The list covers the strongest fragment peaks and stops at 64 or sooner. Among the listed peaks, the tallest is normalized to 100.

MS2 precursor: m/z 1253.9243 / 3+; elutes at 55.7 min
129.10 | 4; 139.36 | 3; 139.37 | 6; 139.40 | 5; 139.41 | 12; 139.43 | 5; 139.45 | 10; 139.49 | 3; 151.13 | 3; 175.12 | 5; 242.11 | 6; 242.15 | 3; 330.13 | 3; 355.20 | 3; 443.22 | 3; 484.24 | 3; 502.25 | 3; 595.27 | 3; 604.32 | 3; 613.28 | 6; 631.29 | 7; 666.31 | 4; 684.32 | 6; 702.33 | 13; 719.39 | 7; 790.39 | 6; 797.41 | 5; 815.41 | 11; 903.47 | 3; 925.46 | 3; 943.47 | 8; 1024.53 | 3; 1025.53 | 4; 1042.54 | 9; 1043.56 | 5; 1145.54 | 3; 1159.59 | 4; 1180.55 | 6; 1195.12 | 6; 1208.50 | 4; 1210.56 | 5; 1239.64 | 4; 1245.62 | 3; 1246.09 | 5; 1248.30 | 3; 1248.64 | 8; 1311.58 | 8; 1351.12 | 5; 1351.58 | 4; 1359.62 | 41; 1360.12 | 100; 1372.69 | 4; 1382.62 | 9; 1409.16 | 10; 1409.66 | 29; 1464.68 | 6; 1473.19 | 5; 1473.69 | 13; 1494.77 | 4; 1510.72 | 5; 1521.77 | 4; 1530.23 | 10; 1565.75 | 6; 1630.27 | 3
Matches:
1. ASTLEEALQVPMAEGSTEEYIKAMCSSIGENMALR (prob. 90%)
Chemical formula: C157H259N41O57S4 | Precursor error: -0.0 ppm | Intensity explained: 60% | Protein match: Elongation factor Ts (tsf, B2UPX5) | Taxon: Akkermansia muciniphila
Peak identities:
m/z 175.12: y1
m/z 604.32: y5
m/z 790.39: y7
m/z 903.47: y8
m/z 1180.55: y11
m/z 1311.58: y12
m/z 1382.62: y13
m/z 1510.72: y14
m/z 1145.54: y21(2+)
m/z 1359.62: y25(2+)
m/z 1473.19: y27(2+)
m/z 502.25: b5
m/z 631.29: b6
m/z 702.33: b7
m/z 815.41: b8
m/z 943.47: b9
m/z 1042.54: b10
m/z 242.11: b3-18
m/z 355.20: b4-18
m/z 484.24: b5-18
m/z 613.28: b6-18
m/z 684.32: b7-18
m/z 797.41: b8-18
m/z 925.46: b9-18
m/z 1024.53: b10-18
m/z 242.15: int. LQ
m/z 330.13: int. EEA
m/z 443.22: int. LEEA
m/z 1360.12: y25(2+) 13C
m/z 1473.69: y27(2+) 13C

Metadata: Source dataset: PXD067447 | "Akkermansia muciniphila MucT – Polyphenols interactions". organism=Akkermansia muciniphila ATCC BAA-835. Conditions of this sample: strain: MucT (ATCC BAA-835); material: cells; medium: basal medium; treatment: vehicle control; time: 21 h. Digestion enzyme: trypsin. Note that the data were acquired on Orbitrap Exploris 480 with HCD fragmentation.